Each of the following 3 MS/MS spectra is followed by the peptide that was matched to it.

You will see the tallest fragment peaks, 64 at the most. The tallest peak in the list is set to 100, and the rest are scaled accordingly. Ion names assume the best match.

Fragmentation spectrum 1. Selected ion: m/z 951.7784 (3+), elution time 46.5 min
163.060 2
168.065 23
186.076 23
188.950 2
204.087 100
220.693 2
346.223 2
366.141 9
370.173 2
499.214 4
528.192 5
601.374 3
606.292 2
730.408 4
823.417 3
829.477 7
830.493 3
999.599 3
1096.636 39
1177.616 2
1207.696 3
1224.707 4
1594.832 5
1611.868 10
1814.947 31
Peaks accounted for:
mz,ion
601.374,y6
730.408,y7
829.477,y8
999.599,y10
1096.636,y11
1224.707,y12
370.173,b4-18
499.214,b5-17
168.065,oxonium HexNAc-2H2O
186.076,oxonium HexNAc-H2O
204.087,oxonium HexNAc
366.141,oxonium HexHexNAc
528.192,oxonium Hex2HexNAc
1611.868,Y0
1814.947,Y1
Top hit: ANTTQPGIVEGGQVLK carrying about 1241 Da of N-glycan of unsettled composition (90%)

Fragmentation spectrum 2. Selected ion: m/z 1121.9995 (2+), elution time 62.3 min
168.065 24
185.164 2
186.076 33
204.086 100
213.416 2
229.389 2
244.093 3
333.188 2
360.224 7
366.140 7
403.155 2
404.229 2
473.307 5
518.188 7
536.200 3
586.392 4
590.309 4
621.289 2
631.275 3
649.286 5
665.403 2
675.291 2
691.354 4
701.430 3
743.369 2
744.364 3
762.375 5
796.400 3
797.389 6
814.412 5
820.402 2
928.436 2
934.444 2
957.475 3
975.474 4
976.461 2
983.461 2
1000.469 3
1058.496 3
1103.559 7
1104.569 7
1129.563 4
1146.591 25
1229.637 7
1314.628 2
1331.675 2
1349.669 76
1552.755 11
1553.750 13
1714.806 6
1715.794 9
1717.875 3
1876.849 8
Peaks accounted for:
mz,ion
333.188,y2
404.229,y3
590.309,y4
691.354,y5
820.402,y6
934.444,y7
743.369,b6
814.412,b7
1000.469,b8
796.400,b7-18
797.389,b7-17
983.461,b8-17
185.164,a2
168.065,oxonium HexNAc-2H2O
186.076,oxonium HexNAc-H2O
204.086,oxonium HexNAc
366.140,oxonium HexHexNAc
1146.591,Y0
1349.669,Y1
1552.755,Y2
1714.806,Y3
1876.849,Y4
244.093,int(NE)
1553.750,Y2 iso1
Top hit: VIN[+1095.3966]ETWAWK with an M+1 precursor (90%)
PTMs: an N-glycan of composition HexNAc3Hex3 on N3
Formula: C97H148N16O44
Calculated monoisotopic mass: 2240.9835 Da
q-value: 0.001
Order taken from the database: V1-I2

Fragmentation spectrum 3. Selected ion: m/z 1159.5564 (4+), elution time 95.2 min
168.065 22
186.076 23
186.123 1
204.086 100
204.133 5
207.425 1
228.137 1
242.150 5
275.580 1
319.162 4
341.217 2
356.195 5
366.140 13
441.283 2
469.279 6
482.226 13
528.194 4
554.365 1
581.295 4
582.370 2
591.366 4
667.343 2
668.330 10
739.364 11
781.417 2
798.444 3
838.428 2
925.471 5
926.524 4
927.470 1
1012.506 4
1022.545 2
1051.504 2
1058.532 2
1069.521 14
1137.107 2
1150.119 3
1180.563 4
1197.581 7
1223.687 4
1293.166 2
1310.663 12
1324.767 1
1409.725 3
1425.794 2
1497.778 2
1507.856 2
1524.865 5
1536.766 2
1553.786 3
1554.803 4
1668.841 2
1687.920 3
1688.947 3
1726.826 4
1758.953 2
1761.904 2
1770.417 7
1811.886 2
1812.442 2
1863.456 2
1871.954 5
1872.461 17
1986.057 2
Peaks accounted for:
mz,ion
204.133,y2
319.162,y3
482.226,y4
581.295,y5
668.330,y6
739.364,y7
838.428,y8
925.471,y9
1012.506,y10
1069.521,y11
1197.581,y12
1310.663,y13
1409.725,y14
1553.786,y16
242.150,b2
356.195,b3
469.279,b4
582.370,b5
798.444,b7
926.524,b8
1223.687,b11
1324.767,b12
1425.794,b13
1524.865,b14
1687.920,b15
1758.953,b16
1022.545,b19^2+
1668.841,b32^2+
186.123,y2-18
1051.504,y11-18
1180.563,y12-17
1536.766,y16-17
781.417,b7-17
1507.856,b14-17
441.283,a4
554.365,a5
168.065,oxonium HexNAc-2H2O
186.076,oxonium HexNAc-H2O
204.086,oxonium HexNAc
366.140,oxonium HexHexNAc
528.194,oxonium Hex2HexNAc
1770.417,Y0^2+
1871.954,Y1^2+
228.137,int(NI)
341.217,int(NIL)
1872.461,Y1^2+ iso1
Top hit: IQNILSEKPTVTTVYANN[+1095.3966]GSVLQGSSVASVYDGK (90%)
PTMs: an N-glycan of composition HexNAc3Hex3 on N18
Formula: C196H320N44O84
Calculated monoisotopic mass: 4634.2121 Da
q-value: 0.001
Order taken from the database: I1-Q2, S6-E7, P9-V11, G33-K34

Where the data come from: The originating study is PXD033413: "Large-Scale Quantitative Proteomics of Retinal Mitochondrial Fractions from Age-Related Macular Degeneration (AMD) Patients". Sample origin: Homo sapiens. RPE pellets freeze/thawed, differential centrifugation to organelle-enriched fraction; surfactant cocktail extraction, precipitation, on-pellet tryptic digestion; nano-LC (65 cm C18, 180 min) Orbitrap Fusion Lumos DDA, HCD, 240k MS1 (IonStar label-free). Experimental condition: material: retinal pigment epithelium, organelle-enriched fraction; clinical group: no AMD (Minnesota Grading System stage 1). Digestion of the proteins employed trypsin. These spectra were measured on Orbitrap Fusion Lumos.